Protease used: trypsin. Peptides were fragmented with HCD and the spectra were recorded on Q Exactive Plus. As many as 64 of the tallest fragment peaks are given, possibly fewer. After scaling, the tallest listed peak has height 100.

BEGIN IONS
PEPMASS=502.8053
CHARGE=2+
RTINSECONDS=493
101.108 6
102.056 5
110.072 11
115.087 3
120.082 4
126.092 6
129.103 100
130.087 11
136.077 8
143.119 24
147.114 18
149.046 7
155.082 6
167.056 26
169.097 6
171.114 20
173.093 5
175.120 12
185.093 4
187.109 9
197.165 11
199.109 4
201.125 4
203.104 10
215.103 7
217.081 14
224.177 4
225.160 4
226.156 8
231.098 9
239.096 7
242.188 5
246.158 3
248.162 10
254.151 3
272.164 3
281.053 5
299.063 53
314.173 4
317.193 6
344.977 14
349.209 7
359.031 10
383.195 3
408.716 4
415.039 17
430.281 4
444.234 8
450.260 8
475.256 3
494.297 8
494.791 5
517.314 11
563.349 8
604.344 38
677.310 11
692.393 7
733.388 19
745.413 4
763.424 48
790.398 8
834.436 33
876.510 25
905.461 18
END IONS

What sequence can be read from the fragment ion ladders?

The precursor has m/z 502.8053 and charge 2+, which gives a neutral mass of 1003.596 Da.

y fragments, read from the C-terminus, starting with one water and one proton (19.018):
y1 147.114: +128.096 = K
y2 248.162: +101.048 = T
y3 349.209: +101.047 = T
y4 450.260: +101.051 = T
y5 563.349: +113.089 = L/I
y6 692.393: +129.044 = E
y7 763.424: +71.031 = A
y8 876.510: +113.086 = L/I
The gap from the last y ion to the whole peptide (MH+) is 128.09, which corresponds to K

The matched peptide is KLAELTTTK, calculated mass 1003.591 Da. Note that the steps do not separate L from I.

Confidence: 99%
Interpreted peaks: a1 = 101.108; immonium E = 102.056; y1-H2O = 129.103; y1-NH3 = 130.087; y1 = 147.114; b2-H2O = 224.177; b2-NH3 = 225.160; b2 = 242.188; y2 = 248.162; int(LAE) = 314.173; y3 = 349.209; y4 = 450.260; precursor-NH3++ = 494.297; precursor-NH3++ 13C = 494.791; y5 = 563.349; y6 = 692.393; y7-H2O = 745.413; y7 = 763.424; y8 = 876.510